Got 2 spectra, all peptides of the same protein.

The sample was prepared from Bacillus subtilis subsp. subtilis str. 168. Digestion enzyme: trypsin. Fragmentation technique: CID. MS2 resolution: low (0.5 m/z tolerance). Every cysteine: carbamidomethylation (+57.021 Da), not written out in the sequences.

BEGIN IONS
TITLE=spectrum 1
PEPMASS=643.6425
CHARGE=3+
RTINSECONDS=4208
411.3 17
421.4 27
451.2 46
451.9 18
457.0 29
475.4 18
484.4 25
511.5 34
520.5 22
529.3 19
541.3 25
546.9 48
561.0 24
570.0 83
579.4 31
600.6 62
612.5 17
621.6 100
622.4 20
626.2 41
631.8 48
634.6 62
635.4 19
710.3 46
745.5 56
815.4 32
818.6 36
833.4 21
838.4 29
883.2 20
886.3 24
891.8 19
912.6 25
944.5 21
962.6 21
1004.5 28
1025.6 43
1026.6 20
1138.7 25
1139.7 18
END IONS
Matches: {"EFERATVEEQMERFK": "very strong, 99%"}
Fragment matches:
710.3 y5
818.6 b13^2+
579.4 y4
838.4 y6
484.4 y7^2+
962.6 b8
833.4 b7
944.5 b8-H2O
475.4 y7-H2O^2+

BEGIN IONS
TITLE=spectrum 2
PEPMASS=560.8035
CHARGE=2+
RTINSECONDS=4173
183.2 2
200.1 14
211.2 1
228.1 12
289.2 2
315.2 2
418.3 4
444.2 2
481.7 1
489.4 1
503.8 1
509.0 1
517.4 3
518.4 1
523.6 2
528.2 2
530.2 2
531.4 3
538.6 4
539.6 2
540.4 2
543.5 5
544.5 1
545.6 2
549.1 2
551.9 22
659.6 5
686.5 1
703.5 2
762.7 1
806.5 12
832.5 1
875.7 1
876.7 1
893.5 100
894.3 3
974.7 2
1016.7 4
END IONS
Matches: {"NISFQLEAAK": "very strong, 99%"}
Fragment matches:
893.5 y8
551.9 prec-H2O^2+
200.1 a2 or y2-H2O
228.1 b2
806.5 y7
659.6 y6
418.3 y4
531.4 y5
444.2 b4-H2O
703.5 b6
289.2 y3
832.5 b7

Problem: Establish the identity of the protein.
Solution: Surfactin synthase subunit 2 (srfAB, Q04747).